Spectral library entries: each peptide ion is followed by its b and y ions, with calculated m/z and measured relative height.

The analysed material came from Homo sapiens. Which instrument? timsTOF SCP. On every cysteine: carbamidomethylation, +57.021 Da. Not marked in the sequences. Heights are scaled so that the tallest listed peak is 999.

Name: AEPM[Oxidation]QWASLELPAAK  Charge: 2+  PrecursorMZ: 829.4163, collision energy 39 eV
[
386.2398/999 <y4>
499.3239/480 <y5>
759.3130/558 <b6>
828.4825/989 <y8>
899.5197/666 <y9>
1085.5990/558 <y10>
]

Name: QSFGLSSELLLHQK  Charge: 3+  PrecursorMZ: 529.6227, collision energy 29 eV
[
412.2303/989 <y3>
484.2822/989 <y8++>
525.3143/899 <y4>
527.7982/999 <y9++>
612.8510/989 <y11++>
638.3984/619 <y5>
751.4825/130 <y6>
880.5251/879 <y7>
]

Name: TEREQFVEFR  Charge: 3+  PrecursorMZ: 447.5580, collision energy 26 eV
[
258.6243/254 <b4++>
322.1874/251 <y2>
322.6536/437 <b5++>
387.1987/160 <b3>
413.2163/299 <y6++>
451.2299/713 <y3>
516.2413/245 <b4>
550.2984/999 <y4>
555.7881/459 <y8++>
620.3094/519 <y9++>
644.2998/512 <b5>
697.3668/267 <y5>
791.3682/339 <b6>
890.4366/210 <b7>
]

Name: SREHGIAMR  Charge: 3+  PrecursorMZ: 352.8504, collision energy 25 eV
[
255.6246/620 <b4++>
306.1594/663 <y2>
342.6841/999 <y6++>
373.1830/73 <b3>
377.1966/525 <y3>
490.2806/613 <y4>
547.3021/627 <y5>
567.2634/656 <b5>
]

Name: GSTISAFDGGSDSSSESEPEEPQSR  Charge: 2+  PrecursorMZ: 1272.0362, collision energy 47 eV
[
487.2623/558 <y4>
517.2617/767 <b6>
616.3049/581 <y5>
664.3301/395 <b7>
745.3475/999 <y6>
779.3570/349 <b8>
842.4003/395 <y7>
980.4319/457 <b11>
]

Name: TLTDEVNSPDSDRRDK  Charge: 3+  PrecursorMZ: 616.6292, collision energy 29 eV
[
316.1867/785 <b3>
595.2814/884 <y10++>
644.8157/999 <y11++>
659.3246/602 <b6>
766.8504/762 <y13++>
817.3743/907 <y14++>
]

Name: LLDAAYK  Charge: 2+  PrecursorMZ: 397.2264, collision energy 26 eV
[
310.1761/235 <y2>
381.2133/245 <y3>
484.2766/524 <b5>
567.2773/646 <y5>
680.3614/999 <y6>
]

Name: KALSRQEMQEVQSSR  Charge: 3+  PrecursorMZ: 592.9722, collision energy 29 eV
[
313.2234/513 <b3>
342.7112/839 <b6++>
349.1830/566 <y3>
417.2092/620 <y7++>
472.7527/366 <b8++>
477.2416/740 <y4>
536.7820/593 <b9++>
576.3100/446 <y5>
601.3033/366 <b10++>
650.8375/455 <b11++>
684.4152/98 <b6>
689.3306/348 <y11++>
705.3526/727 <y6>
732.8466/674 <y12++>
789.3887/999 <y13++>
813.4577/352 <b7>
824.9072/995 <y14++>
833.4112/691 <y7>
944.4982/178 <b8>
964.4517/330 <y8>
1072.5568/147 <b9>
]

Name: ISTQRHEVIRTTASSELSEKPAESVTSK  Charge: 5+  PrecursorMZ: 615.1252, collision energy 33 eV
[
335.1925/853 <y3>
409.7163/999 <y8++>
521.2930/590 <y5>
532.7960/881 <b9++>
581.8011/555 <y11++>
586.3307/264 <b5>
638.3432/708 <y12++>
650.3356/520 <y6>
818.4254/805 <y8>
825.4150/624 <y16++>
834.4448/430 <b15++>
898.9661/576 <b16++>
999.0242/728 <b18++>
]

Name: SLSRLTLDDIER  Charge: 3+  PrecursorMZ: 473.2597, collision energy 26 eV
[
417.2456/384 <y3>
532.2725/443 <y4>
565.8118/498 <y9++>
609.3279/999 <y10++>
647.2995/245 <y5>
665.8699/348 <y11++>
771.4723/176 <b7>
]

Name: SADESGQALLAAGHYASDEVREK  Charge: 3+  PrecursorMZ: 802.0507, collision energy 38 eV
[
274.1034/447 <b3>
276.1554/358 <y2>
403.1460/295 <b4>
490.1780/379 <b5>
531.3250/367 <y4>
548.7671/379 <y9++>
617.2966/354 <y10++>
645.8073/308 <y11++>
660.3675/384 <y5>
675.2580/303 <b7>
681.3259/245 <y12++>
716.8444/599 <y13++>
736.3442/245 <b15++>
746.2952/278 <b8>
773.3864/523 <y14++>
775.3945/236 <y6>
829.9285/413 <y15++>
859.3792/198 <b9>
862.4265/270 <y7>
865.4470/999 <y16++>
929.4763/105 <y17++>
933.4636/249 <y8>
957.9871/371 <y18++>
1001.5031/405 <y19++>
1043.5004/160 <b11>
1066.0244/236 <y20++>
1096.5270/194 <y9>
1114.5375/143 <b12>
1123.5378/468 <y21++>
]